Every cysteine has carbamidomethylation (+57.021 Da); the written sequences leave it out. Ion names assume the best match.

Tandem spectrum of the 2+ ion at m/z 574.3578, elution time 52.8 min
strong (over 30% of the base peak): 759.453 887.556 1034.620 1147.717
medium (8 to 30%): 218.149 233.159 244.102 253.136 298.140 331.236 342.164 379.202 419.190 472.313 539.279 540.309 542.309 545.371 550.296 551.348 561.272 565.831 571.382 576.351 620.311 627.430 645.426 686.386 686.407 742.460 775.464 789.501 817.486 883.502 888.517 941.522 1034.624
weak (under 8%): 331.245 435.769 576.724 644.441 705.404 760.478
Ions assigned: [(218.149, "y_2+"), (331.236, "y_3+"), (545.371, "y_5+"), (644.441, "y_6+"), (759.453, "y_7+"), (887.556, "y_8+"), (1034.624, "y_9+"), (817.486, "b_7+"), (435.769, "y_8-NH3++"), (686.386, "b_6-H2O+"), (1147.717, "prec+")]
Best hit: IFKDVTLLAK
Reliability: 99%
Elemental formula: C55H94N12O14
Share of listed intensity explained: 43%
Cleavages seen: 7 of 9
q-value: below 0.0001
Order not fixed by the main ion series: T6-L7, A9-K10

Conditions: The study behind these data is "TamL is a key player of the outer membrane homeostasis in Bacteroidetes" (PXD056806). Source species: Flavobacterium johnsoniae. The enzyme used for digestion was trypsin. The mass spectrometer was timsTOF Pro.